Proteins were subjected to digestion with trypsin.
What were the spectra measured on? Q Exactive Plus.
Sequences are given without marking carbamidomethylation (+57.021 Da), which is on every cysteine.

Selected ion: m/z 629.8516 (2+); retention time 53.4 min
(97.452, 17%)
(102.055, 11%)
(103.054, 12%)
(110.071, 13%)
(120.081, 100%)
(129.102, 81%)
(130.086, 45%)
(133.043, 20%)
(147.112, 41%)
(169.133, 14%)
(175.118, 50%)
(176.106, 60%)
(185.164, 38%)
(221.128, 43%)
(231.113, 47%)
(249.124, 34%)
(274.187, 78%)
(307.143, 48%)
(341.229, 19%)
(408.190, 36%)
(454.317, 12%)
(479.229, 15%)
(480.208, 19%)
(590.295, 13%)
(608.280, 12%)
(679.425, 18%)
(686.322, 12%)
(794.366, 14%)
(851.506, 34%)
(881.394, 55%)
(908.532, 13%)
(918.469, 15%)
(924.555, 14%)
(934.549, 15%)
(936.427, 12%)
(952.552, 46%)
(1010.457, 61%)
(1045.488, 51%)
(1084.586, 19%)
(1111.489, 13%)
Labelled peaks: 147.11 is y1; 307.14 is y2; 408.19 is y3; 479.23 is y4; 918.47 is y8; 341.23 is b3; 454.32 is b4; 679.43 is b6; 851.51 is b8; 952.55 is b9; 129.10 is y1-H2O; 130.09 is y1-NH3; 934.55 is b9-H2O; 924.56 is a9; 133.04 is immonium C(cam)
Sequences that fit:
* ALRLPQTATCK	0.99
Formula: C53H95N17O16S | Matched intensity: 36% | Backbone bonds with an ion: 7 of 10 | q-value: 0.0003 | Measured neutral mass: 1257.689 Da